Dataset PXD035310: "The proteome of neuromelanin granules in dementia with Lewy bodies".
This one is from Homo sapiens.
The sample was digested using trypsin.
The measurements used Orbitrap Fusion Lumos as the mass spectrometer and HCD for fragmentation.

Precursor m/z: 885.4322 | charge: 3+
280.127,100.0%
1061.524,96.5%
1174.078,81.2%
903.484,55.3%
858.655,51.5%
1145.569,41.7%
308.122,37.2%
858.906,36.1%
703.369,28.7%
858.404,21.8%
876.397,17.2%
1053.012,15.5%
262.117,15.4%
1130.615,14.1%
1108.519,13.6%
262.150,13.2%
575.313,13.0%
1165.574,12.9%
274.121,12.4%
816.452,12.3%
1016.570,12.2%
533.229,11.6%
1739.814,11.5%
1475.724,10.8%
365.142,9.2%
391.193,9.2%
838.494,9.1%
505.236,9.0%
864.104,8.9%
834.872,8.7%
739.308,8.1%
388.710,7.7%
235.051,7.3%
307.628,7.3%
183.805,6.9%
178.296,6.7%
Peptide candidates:
#1 [Carbamidomethyl]-SYGPAPGAGHVQEESNLSLQALESR - 60%
Annotation:
ion	m/z
y2	262.150
a2	280.127
b2	308.122
b3	365.142
y3	391.193
a5	505.236
b5	533.229
y5	575.313
y6	703.369
y7	816.452
b17++	876.397
y8	903.484
y9	1016.570
y20-NH3++	1053.012
y20++	1061.524
y10	1130.615
y22++	1145.569
y23-NH3++	1165.574
y23++	1174.078
y13	1475.724